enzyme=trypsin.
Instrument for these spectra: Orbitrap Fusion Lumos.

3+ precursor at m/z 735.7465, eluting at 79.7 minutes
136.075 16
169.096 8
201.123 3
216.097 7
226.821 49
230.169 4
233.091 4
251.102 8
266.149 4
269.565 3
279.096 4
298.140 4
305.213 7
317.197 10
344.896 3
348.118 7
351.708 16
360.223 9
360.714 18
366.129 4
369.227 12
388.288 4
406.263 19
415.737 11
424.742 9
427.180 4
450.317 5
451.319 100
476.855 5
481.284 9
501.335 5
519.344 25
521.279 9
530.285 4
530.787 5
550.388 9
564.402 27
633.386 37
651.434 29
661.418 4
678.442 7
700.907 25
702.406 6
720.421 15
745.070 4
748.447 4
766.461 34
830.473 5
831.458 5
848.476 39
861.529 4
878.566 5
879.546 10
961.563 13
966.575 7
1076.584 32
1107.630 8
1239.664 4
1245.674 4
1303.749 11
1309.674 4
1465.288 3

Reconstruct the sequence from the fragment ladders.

For the precursor at m/z 735.7465 in charge state 3+, the neutral mass is 2204.218 Da.

Starting from water plus a proton (19.018), the y series reads from the C-terminus:
y1 451.319: +432.301 = K(+304.21)
y2 564.402: +113.083 = L/I
y3 651.434: +87.032 = S
y4 766.461: +115.027 = a mass that would fit D
y5 879.546: +113.085 = L/I
y6 966.575: +87.029 = S
From the last y ion to the whole peptide (MH+): 1238.65 = a gap of unknown composition

Reading from the N-terminal end, the b series starts at a proton (1.007):
b1 406.263: +405.256 = T with the terminal +304.21
b2 519.344: +113.081 = L/I
b3 633.386: +114.042 = N
b4 720.421: +87.035 = S
b5 848.476: +128.055 = Q
b6 961.563: +113.087 = L/I
b7 1076.584: +115.021 = D

From b 1076.584, y 966.575 and the neutral mass: 163.07 = Y

Result: [TMTpro]-TLNSQLDYSL[115.027 Da]SLK[TMTpro], incomplete where a mass is shown. Mass does not tell L from I, so L stands for either.

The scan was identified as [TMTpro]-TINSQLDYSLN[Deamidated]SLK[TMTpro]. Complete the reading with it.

N[Deamidated] accounts for the 115.027 gap (calc. 115.027).
Whole peptide: calculated 2204.219 Da, measured 2204.218.

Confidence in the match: confident
Fragment assignments:
451.319 → y1
564.402 → y2
651.434 → y3
766.461 → y4
879.546 → y5
966.575 → y6
406.263 → b1
519.344 → b2
633.386 → b3
720.421 → b4
848.476 → b5
961.563 → b6
1076.584 → b7
748.447 → y4-H2O
861.529 → y5-H2O
501.335 → b2-H2O
702.406 → b4-H2O
830.473 → b5-H2O
831.458 → b5-NH3
201.123 → int. SL
216.097 → int. SQ
233.091 → int. YS-H2O
251.102 → int. YS
279.096 → int. DY
348.118 → int. DYS-H2O
366.129 → int. DYS
136.075 → imm Y
305.213 → cleaved tag